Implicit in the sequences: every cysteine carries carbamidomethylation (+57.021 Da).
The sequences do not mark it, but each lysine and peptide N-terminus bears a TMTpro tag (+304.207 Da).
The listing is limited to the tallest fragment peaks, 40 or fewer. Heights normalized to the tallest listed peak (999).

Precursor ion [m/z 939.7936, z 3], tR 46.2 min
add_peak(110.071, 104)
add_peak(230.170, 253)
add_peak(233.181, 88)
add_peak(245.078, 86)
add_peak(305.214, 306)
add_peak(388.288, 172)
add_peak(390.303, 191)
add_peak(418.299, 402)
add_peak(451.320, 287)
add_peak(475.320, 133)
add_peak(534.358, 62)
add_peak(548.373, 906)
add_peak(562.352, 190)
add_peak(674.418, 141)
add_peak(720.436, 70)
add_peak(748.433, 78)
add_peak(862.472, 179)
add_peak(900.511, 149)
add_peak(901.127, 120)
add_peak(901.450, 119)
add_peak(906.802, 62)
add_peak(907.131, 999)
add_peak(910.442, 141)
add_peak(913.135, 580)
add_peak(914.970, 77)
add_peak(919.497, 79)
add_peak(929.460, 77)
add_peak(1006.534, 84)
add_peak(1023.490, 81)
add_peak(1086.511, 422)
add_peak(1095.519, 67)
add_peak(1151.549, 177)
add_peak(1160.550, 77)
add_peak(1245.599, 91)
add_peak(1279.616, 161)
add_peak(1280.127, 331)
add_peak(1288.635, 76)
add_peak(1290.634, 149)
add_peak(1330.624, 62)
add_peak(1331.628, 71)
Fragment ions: 305.214 intact tag, 390.303 a1, 418.299 b1, 451.320 y1, 475.320 b2, 534.358 a3, 548.373 y2, 562.352 b3, 674.418 y4-H3PO4, 720.436 a4, 748.433 b4, 862.472 b5, 900.511 y6-H3PO4, 907.131 prec-H3PO4+++, 910.442 b19++, 919.497 b6, 929.460 y20-H3PO4++, 1006.534 b7, 1023.490 b21++, 1086.511 b23-H3PO4++, 1151.549 y24-H3PO4++
Interpretation: LGSWNGSGSGGGGGGGGGRPEGS[Phospho]PK
Posterior probability: 0.99
Also possible: none
PTMs: phosphorylation on S23
Formula: C102[13C]14H184N33[15N]4O42P
Mass error: +3.6 ppm
Matched intensity: 65%
Cleavages seen: 11 of 24
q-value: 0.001
Source protein: Mitogen-activated protein kinase kinase kinase 11 (MAP3K11, Q16584)
Position in protein: 13-37
Species: Homo sapiens
Observed mass: 2816.359 Da
Cleavage: one end was not made by the enzyme

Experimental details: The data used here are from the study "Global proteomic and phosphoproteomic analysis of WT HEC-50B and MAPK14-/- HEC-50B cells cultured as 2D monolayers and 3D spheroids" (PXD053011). Taxonomy: Homo sapiens. Experimental condition: strain: HEC-50B; material: cells; time: 12 days culture; extract: phosphopeptides (Fe-NTA enrichment); mixed conditions: wild type and MAPK14 knockout, 2D monolayer and 3D spheroid; fraction: 3. Digestion enzyme: trypsin. How were the spectra acquired? On Orbitrap Exploris 480, using HCD.